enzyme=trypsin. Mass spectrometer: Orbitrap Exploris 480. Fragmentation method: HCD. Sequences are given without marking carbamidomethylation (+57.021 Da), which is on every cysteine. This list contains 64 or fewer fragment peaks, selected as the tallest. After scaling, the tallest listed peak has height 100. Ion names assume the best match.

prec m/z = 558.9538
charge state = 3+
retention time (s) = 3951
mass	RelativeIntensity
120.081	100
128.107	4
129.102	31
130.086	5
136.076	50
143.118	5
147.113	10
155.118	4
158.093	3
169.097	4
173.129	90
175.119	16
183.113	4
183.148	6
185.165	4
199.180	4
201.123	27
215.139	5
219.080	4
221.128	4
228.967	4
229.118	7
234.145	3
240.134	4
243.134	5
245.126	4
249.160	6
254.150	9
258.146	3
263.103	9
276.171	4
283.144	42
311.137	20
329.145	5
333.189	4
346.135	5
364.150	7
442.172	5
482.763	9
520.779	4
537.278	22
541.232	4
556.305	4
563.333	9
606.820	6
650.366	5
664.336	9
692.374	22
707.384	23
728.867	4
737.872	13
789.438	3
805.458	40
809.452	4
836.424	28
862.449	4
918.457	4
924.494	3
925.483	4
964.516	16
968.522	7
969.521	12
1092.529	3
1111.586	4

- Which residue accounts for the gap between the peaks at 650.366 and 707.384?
  The difference is 57.018, which corresponds to glycine (G), residue mass 57.021.

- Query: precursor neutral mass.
  From (m/z − 1.00728) × 3 we get 1673.840 Da.

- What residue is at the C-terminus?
  Arginine, i.e. R.

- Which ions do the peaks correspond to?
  {"120.081": "F immonium", "173.129": "a2", "836.424": "y8", "201.123": "b2", "707.384": "y7", "537.278": "y5", "175.119": "y1", "964.516": "y9", "737.872": "y13(2+)", "482.763": "y9(2+)", "263.103": "int(FD)", "664.336": "y12(2+)", "364.150": "int(FDT)", "606.820": "y11(2+)", "650.366": "y6", "333.189": "y3", "1111.586": "y10", "240.134": "int(KE-18)", "183.113": "b2-18", "728.867": "y13-18(2+)", "276.171": "int(FK)", "158.093": "y1-17", "258.146": "int(KE)"}

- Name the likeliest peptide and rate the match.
  SLFDTFKEGIGFSAR
Reliability: confident, 99%

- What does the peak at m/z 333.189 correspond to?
  m/z 333.189: y3, the last 3 residues (SAR), charge 1+.

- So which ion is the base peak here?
  The peak at m/z 120.081 is F immonium: the immonium ion of phenylalanine.

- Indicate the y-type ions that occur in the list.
  y1, y3, y5, y6, y7, y8, y9, y10, y11, y12 and y13.